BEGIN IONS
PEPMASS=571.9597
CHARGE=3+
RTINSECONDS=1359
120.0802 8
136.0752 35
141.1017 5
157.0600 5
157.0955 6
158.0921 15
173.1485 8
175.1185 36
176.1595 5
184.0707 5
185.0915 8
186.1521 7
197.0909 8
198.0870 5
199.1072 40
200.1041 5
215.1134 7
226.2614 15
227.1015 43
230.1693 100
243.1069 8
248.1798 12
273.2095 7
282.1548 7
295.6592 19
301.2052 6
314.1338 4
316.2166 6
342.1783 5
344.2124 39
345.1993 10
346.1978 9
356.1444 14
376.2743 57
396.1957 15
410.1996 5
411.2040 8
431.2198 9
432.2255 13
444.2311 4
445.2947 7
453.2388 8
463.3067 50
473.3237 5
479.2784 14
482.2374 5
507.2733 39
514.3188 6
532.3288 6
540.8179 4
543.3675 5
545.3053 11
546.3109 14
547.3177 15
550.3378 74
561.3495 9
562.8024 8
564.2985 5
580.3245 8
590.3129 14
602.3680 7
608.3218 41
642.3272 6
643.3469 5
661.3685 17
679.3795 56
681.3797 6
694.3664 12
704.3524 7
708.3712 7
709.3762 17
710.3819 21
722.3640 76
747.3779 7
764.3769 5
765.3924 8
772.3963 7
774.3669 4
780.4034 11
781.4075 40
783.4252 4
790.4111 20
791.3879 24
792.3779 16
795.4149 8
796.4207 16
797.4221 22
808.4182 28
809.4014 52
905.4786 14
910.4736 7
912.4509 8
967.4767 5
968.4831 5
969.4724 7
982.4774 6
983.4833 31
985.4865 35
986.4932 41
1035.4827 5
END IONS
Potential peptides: {"[TMT6plex]-NYTNSPEESSK[TMT6plex]": "99%"}
Elemental formula: C67[13C]8H118N16[15N]2O27
Calculated monoisotopic mass: 1712.8623 Da
Mass error: -2.9 ppm
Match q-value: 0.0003
From protein: Protein IMPACT (IMPACT, Q9P2X3)
Position in protein: 293-303
What each peak is:
mz,ion
136.0752,Y immonium
157.0955,internal SP-CO
185.0915,internal SP
199.1072,internal PE-CO
227.1015,internal PE
230.1693,cleaved tag
314.1338,internal SPE
316.2166,a1
344.2124,b1
356.1444,internal PEE
376.2743,y1
444.2311,y6-H2O 2+
445.2947,y2-H2O
453.2388,y6 2+
463.3067,y2
479.2784,a2
507.2733,b2
532.3288,y3-H2O
550.3378,y3
580.3245,a3
590.3129,b3-H2O
608.3218,b3
661.3685,y4-H2O
679.3795,y4
694.3664,a4
704.3524,b4-H2O
722.3640,b4
790.4111,y5-H2O
791.3879,b5-H2O
792.3779,b5-NH3
808.4182,y5
809.4014,b5
905.4786,y6
1035.4827,b7

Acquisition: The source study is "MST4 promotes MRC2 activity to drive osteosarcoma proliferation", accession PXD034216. The sample originates from Homo sapiens. The sample was digested using trypsin. Run on Orbitrap Fusion, fragmented with HCD.